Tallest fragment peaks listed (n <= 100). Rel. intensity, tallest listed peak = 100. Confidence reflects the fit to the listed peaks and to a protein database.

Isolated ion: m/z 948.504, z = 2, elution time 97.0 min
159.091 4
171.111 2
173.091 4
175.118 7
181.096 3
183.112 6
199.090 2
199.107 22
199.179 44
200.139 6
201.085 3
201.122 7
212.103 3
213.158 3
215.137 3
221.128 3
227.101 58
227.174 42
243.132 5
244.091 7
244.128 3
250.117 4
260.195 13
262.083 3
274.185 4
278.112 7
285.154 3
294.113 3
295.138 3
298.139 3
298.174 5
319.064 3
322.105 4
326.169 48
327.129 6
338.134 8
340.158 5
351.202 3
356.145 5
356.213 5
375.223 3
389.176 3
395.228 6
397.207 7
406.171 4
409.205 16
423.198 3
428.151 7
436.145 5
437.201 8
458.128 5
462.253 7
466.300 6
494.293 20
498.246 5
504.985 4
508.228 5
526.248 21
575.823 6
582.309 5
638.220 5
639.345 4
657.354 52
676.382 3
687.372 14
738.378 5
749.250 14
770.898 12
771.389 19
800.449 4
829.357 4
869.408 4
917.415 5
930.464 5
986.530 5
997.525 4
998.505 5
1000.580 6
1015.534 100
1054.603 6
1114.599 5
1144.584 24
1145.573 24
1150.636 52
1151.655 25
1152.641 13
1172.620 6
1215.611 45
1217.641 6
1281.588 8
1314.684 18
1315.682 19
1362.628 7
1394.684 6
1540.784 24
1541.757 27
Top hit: ILEPEVAEPNQTLSDLK [almost certain, 99%]
Modified residues: none; Share of listed intensity explained: 43%; Cleavages seen: 10 of 16; Order not shown by the fragments: P4-E5, P9-Q11, T12-L13, L16-K17
Fragment matches: y2+ +LK at 260.195; y3+ +D at 375.223; y4+ +S at 462.253; y6+ +TL at 676.382; y9+ +PNQ at 1015.534; y10+ +E at 1144.584; y11+ +A at 1215.611; y12+ +V at 1314.684; y14+ +PE at 1540.784; y14++ at 770.898; b2+ +IL at 227.174; b3+ +E at 356.213; b5+ +PE at 582.309; y9-H2O+ at 997.525; y9-NH3+ at 998.505; a2+ at 199.179; internal AEP at 298.139; internal PEV at 326.169; internal EPE-H2O at 338.134; internal PNQ at 340.158; internal EPE at 356.145; internal PEVA at 397.207; internal PEVAE at 526.248; y12+ isotope at 1315.682

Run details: Digestion: trypsin. Run on Q Exactive, fragmented with HCD.